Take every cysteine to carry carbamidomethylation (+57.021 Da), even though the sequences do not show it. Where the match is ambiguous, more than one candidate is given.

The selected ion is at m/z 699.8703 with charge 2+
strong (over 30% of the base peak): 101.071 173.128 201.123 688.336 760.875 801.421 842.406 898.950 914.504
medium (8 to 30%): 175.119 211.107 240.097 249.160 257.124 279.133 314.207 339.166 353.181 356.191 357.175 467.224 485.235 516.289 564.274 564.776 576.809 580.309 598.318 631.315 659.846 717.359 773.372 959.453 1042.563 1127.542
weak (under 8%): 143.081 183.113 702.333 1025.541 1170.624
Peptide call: EVQQLLGDNQVR [99%]
Modified residues: none
Elemental formula: C58H99N19O21
Explained intensity: 62%
Backbone bonds with an ion: 8 of 11
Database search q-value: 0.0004
Protein: ATP synthase subunit beta (atpD, P26527)
Position in protein: 54-65
Taxon: Synechocystis sp.
Measured neutral mass: 1397.726 Da
Order taken from the database: E1-V2, N9-V11
Explained peaks: 101.071 (imm(Q)) | 175.119 (y1) | 201.123 (a2) | 211.107 (b2-H2O) | 257.124 (internal-QQ) | 339.166 (b3-H2O) | 356.191 (internal-VQQ) | 357.175 (b3) | 467.224 (b4-H2O) | 485.235 (b4) | 516.289 (y4) | 576.809 (y10-H2O 2+) | 580.309 (b5-H2O) | 598.318 (b5) | 631.315 (y5) | 688.336 (y6) | 801.421 (y7) | 914.504 (y8) | 1025.541 (y9-NH3) | 1042.563 (y9) | 1170.624 (y10)

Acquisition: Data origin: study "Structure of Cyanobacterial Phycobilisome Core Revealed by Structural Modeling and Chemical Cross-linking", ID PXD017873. Derived from Synechocystis sp. PCC 6803 substr. GT-S. The sample: treatment: BS3 chemical cross-linking. Cleaved with trypsin. Measurements were performed with Q Exactive HF as the instrument.